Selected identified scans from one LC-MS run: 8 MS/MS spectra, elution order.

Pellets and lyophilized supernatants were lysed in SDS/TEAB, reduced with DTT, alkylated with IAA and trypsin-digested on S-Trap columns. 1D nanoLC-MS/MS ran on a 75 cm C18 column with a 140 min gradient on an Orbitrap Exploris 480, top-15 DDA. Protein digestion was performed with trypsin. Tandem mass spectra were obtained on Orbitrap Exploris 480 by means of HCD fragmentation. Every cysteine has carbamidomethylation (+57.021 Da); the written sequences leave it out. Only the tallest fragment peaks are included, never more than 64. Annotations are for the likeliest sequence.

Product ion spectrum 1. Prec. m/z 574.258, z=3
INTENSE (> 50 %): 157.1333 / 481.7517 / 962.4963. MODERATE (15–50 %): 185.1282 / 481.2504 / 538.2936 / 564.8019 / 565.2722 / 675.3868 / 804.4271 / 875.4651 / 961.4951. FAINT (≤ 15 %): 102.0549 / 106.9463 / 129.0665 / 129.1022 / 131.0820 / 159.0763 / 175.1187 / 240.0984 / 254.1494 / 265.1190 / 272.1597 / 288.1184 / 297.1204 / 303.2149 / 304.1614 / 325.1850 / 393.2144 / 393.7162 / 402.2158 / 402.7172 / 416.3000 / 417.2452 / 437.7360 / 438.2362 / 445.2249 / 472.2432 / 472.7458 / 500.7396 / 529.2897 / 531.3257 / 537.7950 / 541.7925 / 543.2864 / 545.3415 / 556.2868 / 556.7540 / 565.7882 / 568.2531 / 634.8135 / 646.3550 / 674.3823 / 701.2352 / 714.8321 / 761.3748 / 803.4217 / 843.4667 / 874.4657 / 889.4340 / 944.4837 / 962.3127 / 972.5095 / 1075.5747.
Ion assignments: 102.0549 a1, 129.1022 y1-H2O, 265.1190 a2, 303.2149 y2, 416.3000 y3, 545.3415 y4, 568.2531 precursor-H2O+++, 634.8135 y10++, 674.3823 y5, 701.2352 b5-H2O, 714.8321 y11++
Candidate: EYCHEVNDEELRK
Probability: 90%
Also possible: nothing close
Intensity explained: 7%
Likely interfering peptide: ALSAEEKIER/2 at m/z 573.31, with 175.1187 y1, 185.1282 b2, 272.1597 b3, 304.1614 y2, 417.2452 y3, 472.2432 b5, 803.4217 y6, 874.4657 y7, 961.4951 y8

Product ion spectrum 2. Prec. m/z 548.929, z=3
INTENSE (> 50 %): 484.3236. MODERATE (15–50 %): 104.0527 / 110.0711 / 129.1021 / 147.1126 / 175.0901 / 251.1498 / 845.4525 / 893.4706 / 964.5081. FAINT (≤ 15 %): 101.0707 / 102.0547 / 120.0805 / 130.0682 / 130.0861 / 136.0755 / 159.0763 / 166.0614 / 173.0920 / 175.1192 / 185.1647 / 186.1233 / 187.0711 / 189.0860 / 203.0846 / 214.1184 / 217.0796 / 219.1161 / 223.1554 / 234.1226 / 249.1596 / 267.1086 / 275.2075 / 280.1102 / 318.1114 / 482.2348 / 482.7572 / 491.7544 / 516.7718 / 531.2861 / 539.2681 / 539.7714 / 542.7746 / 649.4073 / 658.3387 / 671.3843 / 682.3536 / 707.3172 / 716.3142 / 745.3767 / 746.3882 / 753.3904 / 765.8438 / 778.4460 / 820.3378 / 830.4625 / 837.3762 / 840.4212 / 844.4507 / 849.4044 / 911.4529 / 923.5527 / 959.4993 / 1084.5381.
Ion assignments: 101.0707 immonium Q, 102.0547 immonium E, 104.0527 immonium M, 110.0711 immonium H, 129.1021 y1-H2O, 130.0861 y1-NH3, 147.1126 y1, 186.1233 a2, 214.1184 b2, 542.7746 y9++, 658.3387 y5, 1084.5381 y9
Candidate: NVEM[+15.9949]APTEVVQM[+15.9949]HK
Probability: 90%
Also possible: nothing close
Intensity explained: 24%

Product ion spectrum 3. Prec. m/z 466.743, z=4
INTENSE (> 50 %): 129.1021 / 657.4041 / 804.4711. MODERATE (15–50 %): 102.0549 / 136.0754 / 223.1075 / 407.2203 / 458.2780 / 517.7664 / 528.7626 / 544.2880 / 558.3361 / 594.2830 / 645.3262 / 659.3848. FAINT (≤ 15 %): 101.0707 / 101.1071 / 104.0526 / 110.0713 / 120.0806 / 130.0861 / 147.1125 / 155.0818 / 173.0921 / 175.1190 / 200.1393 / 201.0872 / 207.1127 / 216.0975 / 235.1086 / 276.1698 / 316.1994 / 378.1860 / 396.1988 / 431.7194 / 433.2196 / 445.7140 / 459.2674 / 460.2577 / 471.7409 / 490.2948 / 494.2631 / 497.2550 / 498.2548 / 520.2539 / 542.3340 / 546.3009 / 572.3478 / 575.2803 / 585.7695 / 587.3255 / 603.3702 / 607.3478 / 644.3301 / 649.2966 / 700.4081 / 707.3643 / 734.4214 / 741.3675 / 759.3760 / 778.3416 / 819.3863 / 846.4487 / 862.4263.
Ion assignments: 101.0707 immonium Q, 102.0549 a1, 104.0526 immonium M, 110.0713 immonium H, 173.0921 a2, 175.1190 y1, 201.0872 b2, 407.2203 y6++, 433.2196 b4-H2O, 471.7409 y7++, 520.2539 y8-NH3++, 528.7626 y8++, 546.3009 b5-H2O, 585.7695 y9-NH3++, 594.2830 y9++, 659.3848 b6-H2O, 707.3643 y11++
Candidate: EALHIIMNEPERQQR
Probability: 99%
Also possible: nothing close
Intensity explained: 26%
Likely interfering peptide: KFVVNIGR/2 at m/z 466.79, with 276.1698 b2, 459.2674 y4, 558.3361 y5, 657.4041 y6, 804.4711 y7

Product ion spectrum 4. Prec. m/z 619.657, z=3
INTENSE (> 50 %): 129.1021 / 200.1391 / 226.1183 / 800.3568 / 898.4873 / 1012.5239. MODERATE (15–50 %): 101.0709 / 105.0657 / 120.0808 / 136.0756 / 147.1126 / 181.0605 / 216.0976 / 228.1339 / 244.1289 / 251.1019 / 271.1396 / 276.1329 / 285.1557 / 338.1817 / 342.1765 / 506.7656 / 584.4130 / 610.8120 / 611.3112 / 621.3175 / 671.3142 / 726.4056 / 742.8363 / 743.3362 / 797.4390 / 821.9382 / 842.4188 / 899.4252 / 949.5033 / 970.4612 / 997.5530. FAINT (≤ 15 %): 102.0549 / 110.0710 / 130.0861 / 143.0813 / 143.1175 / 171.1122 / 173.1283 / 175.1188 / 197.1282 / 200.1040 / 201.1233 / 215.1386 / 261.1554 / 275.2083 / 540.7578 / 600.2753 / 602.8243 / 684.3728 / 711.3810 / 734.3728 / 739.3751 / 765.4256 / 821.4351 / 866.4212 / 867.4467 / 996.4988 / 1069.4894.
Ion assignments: 101.0709 immonium Q, 120.0808 immonium F, 129.1021 y1-H2O, 130.0861 y1-NH3, 136.0756 immonium Y, 147.1126 y1, 216.0976 b2, 275.2083 y2, 584.4130 y5, 821.4351 y14++, 821.9382 y14++ 13C
Candidate: SQFQYSSAM[+15.9949]QVPVLKK
Probability: 90%
Also possible: nothing close
Intensity explained: 21%
Likely interfering peptide: NIGIMAHIDAGK/2 at m/z 620.33, with 228.1339 b2, 285.1557 b3, 711.3810 y7, 842.4188 y8, 1012.5239 y10

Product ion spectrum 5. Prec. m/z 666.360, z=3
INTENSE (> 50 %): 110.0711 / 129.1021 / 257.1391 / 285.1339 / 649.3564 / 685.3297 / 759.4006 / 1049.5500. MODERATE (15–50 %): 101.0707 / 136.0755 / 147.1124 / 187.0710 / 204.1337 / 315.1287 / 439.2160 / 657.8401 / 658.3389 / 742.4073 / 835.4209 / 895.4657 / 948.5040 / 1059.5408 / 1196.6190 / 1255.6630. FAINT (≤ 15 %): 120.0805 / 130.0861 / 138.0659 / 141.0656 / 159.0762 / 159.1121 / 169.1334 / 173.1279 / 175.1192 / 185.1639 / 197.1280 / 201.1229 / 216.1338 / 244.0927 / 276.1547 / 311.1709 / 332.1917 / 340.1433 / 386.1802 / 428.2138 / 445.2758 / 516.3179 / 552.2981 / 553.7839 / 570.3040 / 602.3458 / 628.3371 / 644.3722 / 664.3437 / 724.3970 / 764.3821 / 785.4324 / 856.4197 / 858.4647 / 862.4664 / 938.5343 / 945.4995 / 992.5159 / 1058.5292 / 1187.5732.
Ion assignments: 101.0707 immonium Q, 129.1021 y1-H2O, 130.0861 y1-NH3, 147.1124 y1, 159.0762 a2, 187.0710 b2, 204.1337 y2, 311.1709 int. PVN, 315.1287 b3, 332.1917 y3, 428.2138 b4, 445.2758 y4, 516.3179 y5, 570.3040 b11++, 628.3371 y12++, 644.3722 y6, 724.3970 b7-H2O, 742.4073 b7, 759.4006 y7, 785.4324 y15++, 858.4647 y8, 938.5343 b9, 945.4995 y9, 1059.5408 y10, 1255.6630 y12
Candidate: ADQLSKVPVNSVDQALQGK
Probability: 99%
Also possible: nothing close
Intensity explained: 34%
Likely interfering peptide: HFTIADPLYEK/2 at m/z 667.34, with 276.1547 y2, 285.1339 b2, 386.1802 b3, 439.2160 y3, 552.2981 y4, 649.3564 y5, 685.3297 b6, 764.3821 y6, 835.4209 y7, 895.4657 b8, 948.5040 y8, 1049.5500 y9, 1058.5292 b9, 1187.5732 b10, 1196.6190 y10

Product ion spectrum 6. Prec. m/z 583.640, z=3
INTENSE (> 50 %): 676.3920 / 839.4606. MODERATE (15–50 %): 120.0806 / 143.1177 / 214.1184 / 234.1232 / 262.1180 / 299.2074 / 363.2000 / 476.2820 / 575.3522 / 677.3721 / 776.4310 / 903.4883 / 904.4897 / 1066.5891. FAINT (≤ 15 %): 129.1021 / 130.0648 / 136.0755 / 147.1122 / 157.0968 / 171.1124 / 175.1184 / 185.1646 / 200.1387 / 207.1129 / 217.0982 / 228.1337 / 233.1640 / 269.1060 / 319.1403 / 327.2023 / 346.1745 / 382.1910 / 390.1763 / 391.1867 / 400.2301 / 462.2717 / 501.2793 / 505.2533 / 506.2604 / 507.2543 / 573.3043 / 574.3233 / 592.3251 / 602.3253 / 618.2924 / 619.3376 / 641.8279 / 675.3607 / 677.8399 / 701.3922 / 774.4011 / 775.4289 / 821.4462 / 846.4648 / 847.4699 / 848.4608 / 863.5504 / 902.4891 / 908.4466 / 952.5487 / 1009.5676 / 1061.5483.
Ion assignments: 175.1184 y1, 269.1060 b2, 382.1910 b3, 400.2301 y3, 501.2793 y4, 574.3233 b5-H2O, 592.3251 b5, 602.3253 y5, 701.3922 y6
Candidate: MHIPIIGNGDVTTPQR
Probability: 90%
Also possible: nothing close
Intensity explained: 6%
Likely interfering peptide: VGGIYTVLSTR/2 at m/z 583.33, with 157.0968 b2, 214.1184 b3, 327.2023 b4, 363.2000 y3, 476.2820 y4, 575.3522 y5, 839.4606 y7, 952.5487 y8, 1009.5676 y9, 1066.5891 y10

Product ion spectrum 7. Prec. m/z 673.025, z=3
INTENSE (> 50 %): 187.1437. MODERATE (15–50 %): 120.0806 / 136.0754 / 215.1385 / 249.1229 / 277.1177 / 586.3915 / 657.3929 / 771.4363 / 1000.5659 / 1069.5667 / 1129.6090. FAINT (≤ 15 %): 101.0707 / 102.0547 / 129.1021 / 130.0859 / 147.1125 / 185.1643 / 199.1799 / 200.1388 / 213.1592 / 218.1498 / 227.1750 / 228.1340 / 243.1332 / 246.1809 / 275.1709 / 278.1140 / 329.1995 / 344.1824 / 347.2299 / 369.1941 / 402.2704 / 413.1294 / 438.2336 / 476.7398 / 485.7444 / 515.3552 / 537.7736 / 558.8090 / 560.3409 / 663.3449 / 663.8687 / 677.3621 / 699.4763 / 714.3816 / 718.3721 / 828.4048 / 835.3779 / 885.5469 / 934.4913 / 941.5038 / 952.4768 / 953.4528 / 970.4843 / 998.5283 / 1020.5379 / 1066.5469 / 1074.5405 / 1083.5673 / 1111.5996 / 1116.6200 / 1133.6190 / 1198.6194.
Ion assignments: 101.0707 a1, 102.0547 immonium E, 129.1021 y1-H2O, 130.0859 y1-NH3, 136.0754 immonium Y, 147.1125 y1, 215.1385 y4-NH3++, 329.1995 y7++, 347.2299 y3, 476.7398 b9-H2O++, 485.7444 b9++, 560.3409 y6, 657.3929 y7, 771.4363 y8, 934.4913 y9, 952.4768 b9-H2O, 953.4528 b9-NH3, 970.4843 b9, 1066.5469 b10-NH3, 1083.5673 b10
Candidate: QGLKLEADDLYNPGGVSLK
Probability: 90%
Also possible: nothing close
Intensity explained: 33%
Likely interfering peptide: FEAGLNYLYGAK/2 at m/z 673.34, with 218.1498 y2, 275.1709 y3, 277.1177 b2, 438.2336 y4, 714.3816 y6, 941.5038 y8, 998.5283 y9, 1069.5667 y10

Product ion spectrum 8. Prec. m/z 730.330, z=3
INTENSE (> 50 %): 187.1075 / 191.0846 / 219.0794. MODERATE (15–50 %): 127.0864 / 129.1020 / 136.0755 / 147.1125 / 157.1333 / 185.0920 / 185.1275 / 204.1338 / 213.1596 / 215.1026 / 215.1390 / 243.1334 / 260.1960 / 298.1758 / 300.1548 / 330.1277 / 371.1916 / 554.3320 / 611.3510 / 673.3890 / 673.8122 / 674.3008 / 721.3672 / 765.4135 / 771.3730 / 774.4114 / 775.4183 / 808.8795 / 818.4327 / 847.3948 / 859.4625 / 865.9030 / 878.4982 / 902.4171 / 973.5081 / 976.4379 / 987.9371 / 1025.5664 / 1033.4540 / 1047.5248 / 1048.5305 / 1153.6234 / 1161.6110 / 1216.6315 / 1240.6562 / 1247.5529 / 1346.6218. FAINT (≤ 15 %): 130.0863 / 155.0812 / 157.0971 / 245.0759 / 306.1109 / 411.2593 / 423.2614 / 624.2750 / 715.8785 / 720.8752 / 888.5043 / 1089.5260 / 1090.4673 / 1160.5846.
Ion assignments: 187.1075 a2, 215.1026 b2, 330.1277 b3, 624.2750 y11++, 673.8122 y12++, 771.3730 y7, 808.8795 y15++, 865.9030 y16++, 902.4171 y8, 987.9371 y18++, 1033.4540 y9, 1247.5529 y11, 1346.6218 y12
Candidate: DVDENGNVVDVMMHDTSVGR
Probability: 90%
Also possible: nothing close
Intensity explained: 23%
Likely interfering peptide: M[+15.9949]ASQFLNDLYLK/2 at m/z 729.87, with 147.1125 y1, 219.0794 b2, 260.1960 y2, 306.1109 b3, 423.2614 y3, 765.4135 y6, 878.4982 y7, 1025.5664 y8, 1153.6234 y9, 1240.6562 y10